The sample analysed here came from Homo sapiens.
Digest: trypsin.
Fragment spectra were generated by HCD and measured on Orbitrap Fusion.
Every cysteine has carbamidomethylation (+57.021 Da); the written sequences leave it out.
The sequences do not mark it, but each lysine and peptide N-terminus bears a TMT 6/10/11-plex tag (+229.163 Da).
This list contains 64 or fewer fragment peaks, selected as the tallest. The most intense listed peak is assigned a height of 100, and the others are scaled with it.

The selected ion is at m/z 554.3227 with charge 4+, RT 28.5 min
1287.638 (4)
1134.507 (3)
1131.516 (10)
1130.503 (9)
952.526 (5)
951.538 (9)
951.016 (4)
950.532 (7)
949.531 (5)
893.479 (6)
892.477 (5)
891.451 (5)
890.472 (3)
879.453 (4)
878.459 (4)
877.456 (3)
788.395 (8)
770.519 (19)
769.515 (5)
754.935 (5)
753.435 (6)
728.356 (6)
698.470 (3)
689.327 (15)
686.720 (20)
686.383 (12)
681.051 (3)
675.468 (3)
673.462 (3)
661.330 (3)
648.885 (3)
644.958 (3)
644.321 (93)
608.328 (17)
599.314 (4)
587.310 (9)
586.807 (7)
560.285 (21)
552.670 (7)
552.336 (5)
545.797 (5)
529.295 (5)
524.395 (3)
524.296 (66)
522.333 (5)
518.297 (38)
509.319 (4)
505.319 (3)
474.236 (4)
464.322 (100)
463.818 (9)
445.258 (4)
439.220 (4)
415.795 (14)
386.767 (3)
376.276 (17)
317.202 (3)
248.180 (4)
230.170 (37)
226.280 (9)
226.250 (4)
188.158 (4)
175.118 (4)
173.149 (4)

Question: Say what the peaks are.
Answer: 376.276 y1 +K, 415.795 y3++ +PK, 464.322 y4++ +P, 509.319 y9+++, 552.336 y10+++ +E, 949.531 y12++ +QD, 317.202 b1 +S, 445.258 b2 +Q, 560.285 b3 +D, 689.327 b4 +E, 788.395 b5 +V, 529.295 b7++ +LR, 586.807 b8++ +D, 1287.638 b9 +D, 644.321 b9++, 648.885 y7-NH3++, 661.330 a4, 230.170 cleaved tag, 552.670 y10+++ isotope, 587.310 b8++ isotope

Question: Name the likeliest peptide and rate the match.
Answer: SQDEVLRDDPPKK
Conf.: firm

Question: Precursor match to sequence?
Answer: Since the calculated m/z is 554.3229, the error works out to -0.3 ppm.

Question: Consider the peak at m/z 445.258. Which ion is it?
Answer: m/z 445.258 is identified as b2, representing the first 2 residues (SQ), charge 1+.

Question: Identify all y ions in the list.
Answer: y1, y3, y4, y9, y10 and y12.

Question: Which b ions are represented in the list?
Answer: b1, b2, b3, b4, b5, b7, b8 and b9.